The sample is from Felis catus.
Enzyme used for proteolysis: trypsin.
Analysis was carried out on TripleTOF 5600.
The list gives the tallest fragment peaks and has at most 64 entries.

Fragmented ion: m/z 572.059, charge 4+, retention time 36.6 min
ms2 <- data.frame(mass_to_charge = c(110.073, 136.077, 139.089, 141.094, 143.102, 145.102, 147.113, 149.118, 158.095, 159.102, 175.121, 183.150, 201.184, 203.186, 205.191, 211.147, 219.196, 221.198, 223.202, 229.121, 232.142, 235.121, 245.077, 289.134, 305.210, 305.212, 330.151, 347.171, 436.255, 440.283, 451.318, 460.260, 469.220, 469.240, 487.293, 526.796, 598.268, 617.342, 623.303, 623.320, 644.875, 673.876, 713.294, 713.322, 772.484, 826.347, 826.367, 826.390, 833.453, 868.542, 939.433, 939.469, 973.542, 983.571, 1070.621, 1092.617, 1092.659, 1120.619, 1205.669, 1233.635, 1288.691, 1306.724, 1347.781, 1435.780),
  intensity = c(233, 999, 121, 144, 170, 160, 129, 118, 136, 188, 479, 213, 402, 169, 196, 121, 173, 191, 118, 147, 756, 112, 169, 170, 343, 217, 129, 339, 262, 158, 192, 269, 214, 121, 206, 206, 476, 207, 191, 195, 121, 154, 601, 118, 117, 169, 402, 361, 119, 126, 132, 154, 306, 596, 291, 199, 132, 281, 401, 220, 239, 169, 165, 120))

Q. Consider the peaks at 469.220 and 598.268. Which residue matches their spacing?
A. For a gap of 129.048, the match is glutamate (E), with residue mass 129.043.

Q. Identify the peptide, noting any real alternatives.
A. [+304.2054]-MK[+304.2054]DSYLILDEYMR
ID confidence: 99%

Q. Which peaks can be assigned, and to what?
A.
136.077 → imm. Y
158.095 → y1-17
175.121 → y1
289.134 → y2-17
305.212 → cleaved tag
436.255 → b1
469.220 → y3
526.796 → b4-18^2
598.268 → y4
617.342 → b5^2
673.876 → b6^2
713.294 → y5
826.367 → y6
868.542 → b2
939.469 → y7
983.571 → b3
1070.621 → b4

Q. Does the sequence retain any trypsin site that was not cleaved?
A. missed=1; after K2.

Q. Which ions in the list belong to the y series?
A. y1, y3, y4, y5, y6 and y7.

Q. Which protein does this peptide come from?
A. S-adenosylmethionine-dependent nucleotide dehydratase RSAD2 (RSAD2, A0ABI7VQS0), residues 299 to 311.

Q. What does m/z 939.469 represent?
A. m/z 939.469 is y7: the last 7 residues (ILDEYMR), charge 1+.